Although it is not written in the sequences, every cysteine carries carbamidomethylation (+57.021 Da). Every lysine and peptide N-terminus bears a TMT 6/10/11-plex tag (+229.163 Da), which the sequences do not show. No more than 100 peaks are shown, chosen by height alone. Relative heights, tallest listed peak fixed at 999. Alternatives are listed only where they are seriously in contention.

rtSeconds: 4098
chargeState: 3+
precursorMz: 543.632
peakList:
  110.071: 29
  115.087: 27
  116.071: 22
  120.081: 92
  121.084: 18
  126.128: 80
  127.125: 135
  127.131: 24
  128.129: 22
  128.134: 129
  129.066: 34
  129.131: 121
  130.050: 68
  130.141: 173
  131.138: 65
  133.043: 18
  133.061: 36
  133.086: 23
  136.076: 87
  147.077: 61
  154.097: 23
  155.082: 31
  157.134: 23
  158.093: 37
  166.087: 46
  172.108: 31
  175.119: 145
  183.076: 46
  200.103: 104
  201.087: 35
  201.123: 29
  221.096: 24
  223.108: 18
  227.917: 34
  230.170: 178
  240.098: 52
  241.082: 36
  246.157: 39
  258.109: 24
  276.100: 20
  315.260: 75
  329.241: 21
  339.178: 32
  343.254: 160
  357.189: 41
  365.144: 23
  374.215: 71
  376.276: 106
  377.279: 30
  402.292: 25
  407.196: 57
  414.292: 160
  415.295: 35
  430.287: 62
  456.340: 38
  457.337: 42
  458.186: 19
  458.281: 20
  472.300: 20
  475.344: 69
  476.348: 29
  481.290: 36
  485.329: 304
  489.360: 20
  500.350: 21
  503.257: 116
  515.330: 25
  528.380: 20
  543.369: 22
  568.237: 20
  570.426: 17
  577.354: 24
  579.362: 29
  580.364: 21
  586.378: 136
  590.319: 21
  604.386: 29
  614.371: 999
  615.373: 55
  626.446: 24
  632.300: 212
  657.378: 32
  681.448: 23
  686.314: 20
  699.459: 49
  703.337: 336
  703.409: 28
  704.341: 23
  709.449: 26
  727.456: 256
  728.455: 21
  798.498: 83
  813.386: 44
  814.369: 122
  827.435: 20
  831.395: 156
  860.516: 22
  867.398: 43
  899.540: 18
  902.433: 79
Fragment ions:
- y1, 175.119
- y2, 246.157
- y3, 374.215
- y4, 503.257
- y5, 632.300
- y6, 703.337
- y7, 831.395
- y8, 902.433
- b1, 343.254
- b2, 414.292
- b3, 485.329
- b4, 614.371
- b5, 727.456
- b6, 798.498
- y1-17, 158.093
- y3-17, 357.189
- y6-17, 686.314
- y7-18, 813.386
- y7-17, 814.369
- y7-18^2, 407.196
- b5-18, 709.449
- a1, 315.260
- a3, 457.337
- a4, 586.378
- a5, 699.459
- int(AQ-28), 172.108
- int(AE-18), 183.076
- int(AQ), 200.103
- int(AE), 201.087
- int(EQ-18), 240.098
- int(EQ), 258.109
- int(QAEE), 458.186
- tag ion, 230.170
- reporter, 126.128
- reporter, 127.125
- reporter, 127.131
- reporter, 128.129
- reporter, 128.134
- reporter, 129.131
- reporter, 130.141
- reporter, 131.138
- b2 iso1, 415.295
- b4 iso1, 615.373
- y6 iso1, 704.341
- b5 iso1, 728.455
Interpretation: IAAEIAQAEEQAR (confidence 0.99)
Modifications: only the fixed ones
Molecular formula: C66[13C]4H118N19[15N]O24
Explained intensity: 74%
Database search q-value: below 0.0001
Observed mass: 1627.874 Da

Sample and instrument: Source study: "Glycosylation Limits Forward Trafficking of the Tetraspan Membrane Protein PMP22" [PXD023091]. Species of origin: Homo sapiens. Conditions of this sample: strain: HEK293; material: cell lysate; treatment: anti-myc co-immunoprecipitation (PMP22 bait); extract: anti-myc immunoprecipitate; method: TMT 6-plex, MudPIT LC-MS/MS. Peptides were generated by digestion with trypsin. Fragmentation used: HCD.